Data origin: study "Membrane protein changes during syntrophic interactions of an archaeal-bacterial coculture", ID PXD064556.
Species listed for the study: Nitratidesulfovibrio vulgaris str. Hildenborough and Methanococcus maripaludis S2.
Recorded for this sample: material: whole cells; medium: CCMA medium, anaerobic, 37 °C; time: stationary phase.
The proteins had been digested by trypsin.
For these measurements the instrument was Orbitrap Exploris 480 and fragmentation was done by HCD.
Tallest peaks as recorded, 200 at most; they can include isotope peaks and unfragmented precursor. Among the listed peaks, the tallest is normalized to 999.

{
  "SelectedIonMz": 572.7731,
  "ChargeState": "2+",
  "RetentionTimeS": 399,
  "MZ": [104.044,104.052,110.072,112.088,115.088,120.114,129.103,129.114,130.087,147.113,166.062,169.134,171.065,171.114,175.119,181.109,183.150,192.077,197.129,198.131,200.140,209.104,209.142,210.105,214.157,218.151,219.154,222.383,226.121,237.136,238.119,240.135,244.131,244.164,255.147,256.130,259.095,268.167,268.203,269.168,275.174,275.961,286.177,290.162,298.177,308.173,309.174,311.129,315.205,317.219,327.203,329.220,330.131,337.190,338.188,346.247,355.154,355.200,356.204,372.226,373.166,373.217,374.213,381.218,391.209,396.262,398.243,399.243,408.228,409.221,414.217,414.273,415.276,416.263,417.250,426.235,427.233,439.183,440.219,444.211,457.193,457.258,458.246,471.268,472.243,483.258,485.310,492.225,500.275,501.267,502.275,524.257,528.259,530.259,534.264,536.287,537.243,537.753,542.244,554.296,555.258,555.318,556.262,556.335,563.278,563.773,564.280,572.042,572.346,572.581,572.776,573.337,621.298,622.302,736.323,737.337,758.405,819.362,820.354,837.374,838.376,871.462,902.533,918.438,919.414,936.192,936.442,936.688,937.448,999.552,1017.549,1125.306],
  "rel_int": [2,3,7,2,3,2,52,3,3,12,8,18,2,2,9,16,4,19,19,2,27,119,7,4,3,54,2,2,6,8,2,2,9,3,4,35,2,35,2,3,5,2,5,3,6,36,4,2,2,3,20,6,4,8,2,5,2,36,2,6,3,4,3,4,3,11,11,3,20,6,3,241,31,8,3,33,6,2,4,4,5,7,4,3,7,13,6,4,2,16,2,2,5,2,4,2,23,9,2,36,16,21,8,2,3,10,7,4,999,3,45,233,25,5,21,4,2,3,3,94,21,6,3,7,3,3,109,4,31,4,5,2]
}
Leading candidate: AHVTDSSNASR
Posterior probability: 99%
Mods: none
Calculated mass: 1143.5269 Da
Mass error: +4.2 ppm
Share of listed intensity explained: 20%
Backbone bonds with an ion: 6 of 10
Measured neutral mass: 1143.532 Da
Residues the ladder does not order: A1-H2, S7-S10
Fragment annotation: 110.072 [imm H]; 112.088 [imm R-NH3]; 129.114 [imm R]; 175.119 [y1]; 181.109 [a2]; 209.104 [b2]; 210.105 [b2 M+1]; 290.162 [b3-H2O]; 308.173 [b3]; 309.174 [b3 M+1]; 391.209 [b4-H2O]; 409.221 [b4]; 534.264 [y5]; 563.773 [precursor-H2O 2+]; 564.280 [precursor-H2O 2+ M+1]; 572.776 [precursor 2+]; 621.298 [y6]; 622.302 [y6 M+1]; 736.323 [y7]; 819.362 [y8-H2O]; 820.354 [y8-NH3]; 837.374 [y8]; 838.376 [y8 M+1]; 918.438 [y9-H2O]; 919.414 [y9-NH3]; 936.442 [y9]; 937.448 [y9 M+1]